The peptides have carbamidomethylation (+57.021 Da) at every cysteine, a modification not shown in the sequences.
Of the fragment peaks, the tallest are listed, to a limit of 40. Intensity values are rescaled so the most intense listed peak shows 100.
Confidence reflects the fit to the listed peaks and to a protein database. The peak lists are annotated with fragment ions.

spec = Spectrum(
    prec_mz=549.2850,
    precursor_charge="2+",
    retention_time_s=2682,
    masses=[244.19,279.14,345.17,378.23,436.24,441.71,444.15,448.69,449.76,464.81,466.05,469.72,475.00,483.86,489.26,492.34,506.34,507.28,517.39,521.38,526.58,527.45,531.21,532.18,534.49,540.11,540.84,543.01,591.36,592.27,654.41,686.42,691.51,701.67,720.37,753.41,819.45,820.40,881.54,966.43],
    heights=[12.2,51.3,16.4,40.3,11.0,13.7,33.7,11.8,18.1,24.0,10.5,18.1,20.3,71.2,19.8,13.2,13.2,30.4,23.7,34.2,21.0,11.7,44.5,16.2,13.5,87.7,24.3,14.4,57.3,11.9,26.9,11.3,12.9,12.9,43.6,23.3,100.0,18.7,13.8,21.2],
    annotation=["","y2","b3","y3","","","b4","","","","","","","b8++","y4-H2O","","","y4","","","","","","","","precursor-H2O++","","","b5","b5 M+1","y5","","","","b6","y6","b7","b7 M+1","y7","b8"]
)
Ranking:
- TDKVFEVM(+15.99)L (0.99)
Modifications: oxidation on M8 | Molecular formula: C49H80N10O16S | Share of listed intensity explained: 62%

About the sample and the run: The sample: run type: standard; material: synthetic tryptic peptide pool. The fragmentation method was CID, and the measurements were made on Orbitrap Fusion ETD. Fragment m/z values are accurate only to about 0.5. Sample: chemically synthesised peptides.